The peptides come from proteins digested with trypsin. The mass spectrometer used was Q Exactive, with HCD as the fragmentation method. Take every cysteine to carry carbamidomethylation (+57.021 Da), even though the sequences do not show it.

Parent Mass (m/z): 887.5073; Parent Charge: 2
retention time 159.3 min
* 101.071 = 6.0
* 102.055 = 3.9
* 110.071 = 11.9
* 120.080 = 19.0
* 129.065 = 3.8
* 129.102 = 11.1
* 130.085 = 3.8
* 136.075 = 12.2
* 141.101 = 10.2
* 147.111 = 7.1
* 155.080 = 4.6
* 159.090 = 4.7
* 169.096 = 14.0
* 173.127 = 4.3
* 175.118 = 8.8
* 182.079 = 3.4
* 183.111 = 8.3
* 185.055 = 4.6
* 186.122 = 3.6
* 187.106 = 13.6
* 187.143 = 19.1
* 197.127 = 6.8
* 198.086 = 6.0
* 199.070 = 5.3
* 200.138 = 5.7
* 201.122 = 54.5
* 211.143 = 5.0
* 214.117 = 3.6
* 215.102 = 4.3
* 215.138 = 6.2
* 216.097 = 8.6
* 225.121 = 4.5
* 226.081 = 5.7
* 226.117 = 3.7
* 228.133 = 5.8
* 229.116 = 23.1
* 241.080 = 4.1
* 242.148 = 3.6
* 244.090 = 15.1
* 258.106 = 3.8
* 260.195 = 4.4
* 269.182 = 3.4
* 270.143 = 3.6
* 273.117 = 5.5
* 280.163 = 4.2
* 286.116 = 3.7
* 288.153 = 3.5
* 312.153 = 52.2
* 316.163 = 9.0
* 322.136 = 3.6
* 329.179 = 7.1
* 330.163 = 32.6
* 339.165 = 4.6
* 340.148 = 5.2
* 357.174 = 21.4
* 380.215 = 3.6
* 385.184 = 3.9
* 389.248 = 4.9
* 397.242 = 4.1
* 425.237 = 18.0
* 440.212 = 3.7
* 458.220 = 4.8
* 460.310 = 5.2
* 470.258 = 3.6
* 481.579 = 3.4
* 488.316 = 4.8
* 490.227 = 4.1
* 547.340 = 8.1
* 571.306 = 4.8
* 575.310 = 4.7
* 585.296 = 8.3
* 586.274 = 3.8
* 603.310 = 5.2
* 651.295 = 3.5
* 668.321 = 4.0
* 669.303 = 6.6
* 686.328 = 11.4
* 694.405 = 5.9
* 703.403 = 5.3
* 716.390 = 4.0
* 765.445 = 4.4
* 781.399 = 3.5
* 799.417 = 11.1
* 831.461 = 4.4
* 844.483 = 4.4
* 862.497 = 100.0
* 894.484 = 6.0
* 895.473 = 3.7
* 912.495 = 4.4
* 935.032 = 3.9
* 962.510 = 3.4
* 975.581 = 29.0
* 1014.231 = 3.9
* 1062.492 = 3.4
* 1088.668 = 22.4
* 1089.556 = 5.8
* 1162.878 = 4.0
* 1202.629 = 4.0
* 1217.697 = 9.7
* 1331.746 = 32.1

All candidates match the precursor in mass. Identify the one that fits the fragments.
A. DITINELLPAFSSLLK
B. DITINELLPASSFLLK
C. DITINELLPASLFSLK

A

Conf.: confident
Fragment matches:
862.497 y8+
201.122 a2+
312.153 b3-H2O+
330.163 b3+
1331.746 y12+
975.581 y9+
229.116 b2+
1088.668 y10+
357.174 int(INE)
187.143 int(IT-CO)
120.080 imm. F
425.237 b4-H2O+
244.090 int(NE)
169.096 int(PA)
686.328 b6+
799.417 b7+
129.102 y1-H2O+
141.101 int(PA-CO)
1217.697 y11+
316.163 int(PAF)
216.097 int(NE-CO)
547.340 y5+
329.179 int(TIN)
147.111 y1+
197.127 int(IT-H2O)
669.303 b6-NH3+
215.138 int(IT)
894.484 b8-H2O+
694.405 y6+
228.133 int(IN)
200.138 int(IN-CO)
226.081 int(NE-H2O)
460.310 y4+
603.310 int(PAFSSL)
211.143 int(LP)
458.220 int(TINE)
339.165 int(INE-H2O)
260.195 y2+
844.483 y8-H2O+
765.445 y7+
912.495 b8+
490.227 int(PAFSS)
668.321 b6-H2O+
102.055 imm. E
130.085 y1-NH3+
895.473 b8-NH3+
470.258 int(INEL)
270.143 int(SSL-H2O)
322.136 int(FSS)
781.399 b7-H2O+
288.153 int(SSL)